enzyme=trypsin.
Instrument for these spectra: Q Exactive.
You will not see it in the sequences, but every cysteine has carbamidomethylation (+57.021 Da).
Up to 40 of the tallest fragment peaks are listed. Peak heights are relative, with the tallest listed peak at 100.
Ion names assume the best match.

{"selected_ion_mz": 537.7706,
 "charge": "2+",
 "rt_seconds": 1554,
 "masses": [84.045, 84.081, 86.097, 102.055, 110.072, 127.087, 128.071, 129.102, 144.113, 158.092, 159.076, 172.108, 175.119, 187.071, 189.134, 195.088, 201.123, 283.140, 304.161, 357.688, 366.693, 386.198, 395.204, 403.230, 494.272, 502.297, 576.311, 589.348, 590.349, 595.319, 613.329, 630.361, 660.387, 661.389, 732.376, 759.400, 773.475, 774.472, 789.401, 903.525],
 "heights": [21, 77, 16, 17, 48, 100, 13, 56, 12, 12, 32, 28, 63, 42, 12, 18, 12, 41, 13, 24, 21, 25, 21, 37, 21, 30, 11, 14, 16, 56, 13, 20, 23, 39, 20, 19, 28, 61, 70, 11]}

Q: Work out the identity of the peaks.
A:
m/z 175.119: y1+ +R
m/z 494.272: y4+ +FAT
m/z 595.319: y5+ +T
m/z 732.376: y6+ +H
m/z 366.693: y6++
m/z 789.401: y7+ +G
m/z 395.204: y7++
m/z 187.071: b2+ +DA
m/z 158.092: y1-NH3+
m/z 357.688: y6-H2O++
m/z 386.198: y7-H2O++
m/z 159.076: a2+
m/z 110.072: imm H

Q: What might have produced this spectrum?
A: DAVGHTFATR
Probability correct: 0.99

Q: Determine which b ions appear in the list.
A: b2.

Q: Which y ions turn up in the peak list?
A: y1, y4, y5, y6 and y7.